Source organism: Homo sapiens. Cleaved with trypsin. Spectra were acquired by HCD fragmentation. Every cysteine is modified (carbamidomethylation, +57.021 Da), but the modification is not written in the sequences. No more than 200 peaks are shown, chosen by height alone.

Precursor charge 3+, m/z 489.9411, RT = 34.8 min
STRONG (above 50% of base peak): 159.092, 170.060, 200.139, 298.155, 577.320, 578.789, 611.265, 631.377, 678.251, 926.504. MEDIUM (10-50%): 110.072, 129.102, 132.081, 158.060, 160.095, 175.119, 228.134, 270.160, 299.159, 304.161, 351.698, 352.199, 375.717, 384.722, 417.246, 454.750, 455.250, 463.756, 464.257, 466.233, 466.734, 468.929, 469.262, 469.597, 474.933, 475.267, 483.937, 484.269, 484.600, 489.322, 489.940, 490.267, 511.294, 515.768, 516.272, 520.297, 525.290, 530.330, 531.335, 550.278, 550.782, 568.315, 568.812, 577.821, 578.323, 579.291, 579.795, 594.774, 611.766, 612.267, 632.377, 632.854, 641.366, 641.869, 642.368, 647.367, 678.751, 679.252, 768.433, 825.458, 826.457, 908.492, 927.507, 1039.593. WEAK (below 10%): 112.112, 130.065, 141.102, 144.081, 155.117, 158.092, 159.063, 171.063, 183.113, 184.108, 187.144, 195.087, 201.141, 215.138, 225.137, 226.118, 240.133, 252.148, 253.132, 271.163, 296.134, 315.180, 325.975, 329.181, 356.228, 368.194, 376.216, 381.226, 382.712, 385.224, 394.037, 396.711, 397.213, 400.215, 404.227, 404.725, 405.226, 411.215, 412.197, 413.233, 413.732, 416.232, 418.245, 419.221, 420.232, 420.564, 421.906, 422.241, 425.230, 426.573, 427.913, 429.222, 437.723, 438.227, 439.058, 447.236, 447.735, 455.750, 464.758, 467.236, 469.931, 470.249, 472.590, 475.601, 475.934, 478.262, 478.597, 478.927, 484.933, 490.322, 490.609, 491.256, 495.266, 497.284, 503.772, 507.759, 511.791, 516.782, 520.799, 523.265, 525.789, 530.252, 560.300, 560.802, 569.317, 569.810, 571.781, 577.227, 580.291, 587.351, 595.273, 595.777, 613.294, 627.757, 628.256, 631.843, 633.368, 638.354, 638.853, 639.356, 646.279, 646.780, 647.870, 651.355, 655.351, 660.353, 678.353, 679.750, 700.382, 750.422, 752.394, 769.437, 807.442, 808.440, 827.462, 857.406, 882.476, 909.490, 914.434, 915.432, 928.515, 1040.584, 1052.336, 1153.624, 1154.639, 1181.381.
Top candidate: WKNITGHTLLER
Certainty: 0.99
Theoretical neutral mass: 1466.7994 Da; Precursor error: +1.4 ppm; Bonds covered: 11 of 11; Species: Homo sapiens; Order not fixed by the main ion series: none
Fragment assignments:
110.072 → imm(H)
158.092 → b2 2+
159.092 → imm(W)
160.095 → imm(W) isotope
175.119 → y1
187.144 → int(IT-CO)
195.087 → int(GH)
200.139 → int(NI-CO)
201.141 → int(NI-CO) isotope
215.138 → int(IT)
228.134 → int(NI)
296.134 → int(TGH)
298.155 → b2-NH3
299.159 → b2-NH3 isotope
304.161 → y2
315.180 → b2
329.181 → int(NIT)
352.199 → int(HTL)
356.228 → int(KNI)
375.717 → y6-H2O 2+
376.216 → y6-H2O 2+ isotope
384.722 → y6 2+
385.224 → y6 2+ isotope
400.215 → y3-NH3
404.227 → y7-H2O 2+
404.725 → y7-H2O 2+ isotope
411.215 → b3-H2O
412.197 → b3-NH3
413.233 → y7 2+
413.732 → y7 2+ isotope
417.246 → y3
418.245 → y3 isotope
419.221 → b7 2+
427.913 → y11 3+
429.222 → b3
454.750 → y8-H2O 2+
455.250 → y8-H2O 2+ isotope
455.750 → y8-H2O 2+ 2nd isotope
463.756 → y8 2+
464.257 → y8 2+ isotope
464.758 → y8 2+ 2nd isotope
483.937 → p-H2O 3+
484.269 → p-NH3 3+
484.600 → p-NH3 3+ isotope
484.933 → p-NH3 3+ 2nd isotope
489.940 → p 3+
511.294 → y9-H2O 2+
511.791 → y9-H2O 2+ isotope
520.297 → y9 2+
520.799 → y9 2+ isotope
530.330 → y4
531.335 → y4 isotope
568.315 → y10-H2O 2+
568.812 → y10-H2O 2+ isotope
569.317 → y10-H2O 2+ 2nd isotope
577.320 → y10 2+
577.821 → y10 2+ isotope
578.323 → y10 2+ 2nd isotope
631.377 → y5
632.377 → y5 isotope
632.854 → y11-NH3 2+
641.366 → y11 2+
641.869 → y11 2+ isotope
642.368 → y11 2+ 2nd isotope
700.382 → b6
750.422 → y6-H2O
768.433 → y6
769.437 → y6 isotope
807.442 → y7-H2O
808.440 → y7-H2O isotope
825.458 → y7
826.457 → y7 isotope
827.462 → y7 2nd isotope
908.492 → y8-H2O
909.490 → y8-H2O isotope
926.504 → y8
927.507 → y8 isotope
928.515 → y8 2nd isotope
1039.593 → y9
1153.624 → y10